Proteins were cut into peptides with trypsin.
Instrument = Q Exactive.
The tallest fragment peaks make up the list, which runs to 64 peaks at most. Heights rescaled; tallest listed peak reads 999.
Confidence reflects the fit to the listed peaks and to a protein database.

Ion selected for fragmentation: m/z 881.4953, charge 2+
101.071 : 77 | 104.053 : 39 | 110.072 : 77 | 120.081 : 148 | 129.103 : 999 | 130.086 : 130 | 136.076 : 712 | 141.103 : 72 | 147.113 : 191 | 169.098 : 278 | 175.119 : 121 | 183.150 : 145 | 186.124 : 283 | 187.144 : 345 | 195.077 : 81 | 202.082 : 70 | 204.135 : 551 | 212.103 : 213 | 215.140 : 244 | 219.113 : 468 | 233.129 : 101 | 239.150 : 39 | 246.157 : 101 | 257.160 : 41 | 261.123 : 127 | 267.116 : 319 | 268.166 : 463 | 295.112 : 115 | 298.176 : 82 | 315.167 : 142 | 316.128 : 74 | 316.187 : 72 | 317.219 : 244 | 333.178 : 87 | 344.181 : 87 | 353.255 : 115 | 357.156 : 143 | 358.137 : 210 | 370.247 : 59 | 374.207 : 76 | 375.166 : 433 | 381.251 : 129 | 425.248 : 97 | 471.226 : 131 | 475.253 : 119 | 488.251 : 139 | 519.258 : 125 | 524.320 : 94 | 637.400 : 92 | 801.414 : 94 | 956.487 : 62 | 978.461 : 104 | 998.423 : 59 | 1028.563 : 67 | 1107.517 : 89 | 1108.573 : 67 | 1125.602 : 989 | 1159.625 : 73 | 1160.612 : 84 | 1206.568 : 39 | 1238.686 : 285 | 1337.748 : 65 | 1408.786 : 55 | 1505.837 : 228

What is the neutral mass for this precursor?
Evaluating 2 × (m/z − 1.00728) gives 1760.976 Da.

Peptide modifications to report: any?
None.

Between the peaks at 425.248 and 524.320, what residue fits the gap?
The spacing of 99.072 matches valine (V), whose residue mass is 99.068.

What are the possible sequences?
1. AGKPAVLPNLGQIGAEAR (90%)

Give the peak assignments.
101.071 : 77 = a2 | 104.053 : 39 = n/a | 110.072 : 77 = n/a | 120.081 : 148 = n/a | 129.103 : 999 = n/a | 130.086 : 130 = n/a | 136.076 : 712 = n/a | 141.103 : 72 = n/a | 147.113 : 191 = n/a | 169.098 : 278 = n/a | 175.119 : 121 = y1 | 183.150 : 145 = n/a | 186.124 : 283 = n/a | 187.144 : 345 = n/a | 195.077 : 81 = n/a | 202.082 : 70 = n/a | 204.135 : 551 = n/a | 212.103 : 213 = n/a | 215.140 : 244 = n/a | 219.113 : 468 = n/a | 233.129 : 101 = n/a | 239.150 : 39 = b3-H2O | 246.157 : 101 = y2 | 257.160 : 41 = b3 | 261.123 : 127 = n/a | 267.116 : 319 = n/a | 268.166 : 463 = PAV internal | 295.112 : 115 = n/a | 298.176 : 82 = n/a | 315.167 : 142 = n/a | 316.128 : 74 = n/a | 316.187 : 72 = n/a | 317.219 : 244 = n/a | 333.178 : 87 = n/a | 344.181 : 87 = n/a | 353.255 : 115 = n/a | 357.156 : 143 = n/a | 358.137 : 210 = n/a | 370.247 : 59 = n/a | 374.207 : 76 = n/a | 375.166 : 433 = n/a | 381.251 : 129 = PAVL internal | 425.248 : 97 = b5 | 471.226 : 131 = n/a | 475.253 : 119 = n/a | 488.251 : 139 = n/a | 519.258 : 125 = n/a | 524.320 : 94 = b6 | 637.400 : 92 = b7 | 801.414 : 94 = y8 | 956.487 : 62 = n/a | 978.461 : 104 = n/a | 998.423 : 59 = n/a | 1028.563 : 67 = y10 | 1107.517 : 89 = n/a | 1108.573 : 67 = y11-NH3 | 1125.602 : 989 = y11 | 1159.625 : 73 = n/a | 1160.612 : 84 = n/a | 1206.568 : 39 = n/a | 1238.686 : 285 = y12 | 1337.748 : 65 = y13 | 1408.786 : 55 = y14 | 1505.837 : 228 = y15

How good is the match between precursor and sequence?
-7.8 ppm, based on a calculated m/z of 881.5021.

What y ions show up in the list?
y1, y2, y8, y10, y11, y12, y13, y14 and y15.